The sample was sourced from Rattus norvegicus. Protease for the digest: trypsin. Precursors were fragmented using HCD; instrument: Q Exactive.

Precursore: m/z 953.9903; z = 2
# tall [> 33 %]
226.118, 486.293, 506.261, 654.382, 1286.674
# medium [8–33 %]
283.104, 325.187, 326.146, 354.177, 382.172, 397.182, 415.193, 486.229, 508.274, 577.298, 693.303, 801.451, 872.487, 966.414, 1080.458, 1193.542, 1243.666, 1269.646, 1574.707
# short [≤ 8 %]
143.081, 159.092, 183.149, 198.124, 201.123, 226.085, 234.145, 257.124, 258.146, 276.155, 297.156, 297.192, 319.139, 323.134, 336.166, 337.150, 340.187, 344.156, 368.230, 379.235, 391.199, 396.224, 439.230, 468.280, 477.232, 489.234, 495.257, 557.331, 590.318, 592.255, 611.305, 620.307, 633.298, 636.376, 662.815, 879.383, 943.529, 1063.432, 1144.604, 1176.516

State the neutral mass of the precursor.
A neutral mass of 1905.966 Da follows from (m/z − 1.00728) × 2.

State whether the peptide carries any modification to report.
No, none to report.

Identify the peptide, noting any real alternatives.
EFKCRVNSAAFPAPIEK, probability 90%

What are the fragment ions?
y2-H2O 258.146
y2 276.155
internal PIE 340.187
internal NSAA 344.156
internal PAPI 379.235
y4-H2O 468.280
y4 486.293
internal PAPIE 508.274
y5 557.331
y6-H2O 636.376
y6 654.382
y7 801.451
y8 872.487
y9 943.529
y11 1144.604
y12 1243.666

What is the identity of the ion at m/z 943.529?
m/z 943.529 is identified as y9, representing the last 9 residues (AAFPAPIEK), charge 1+.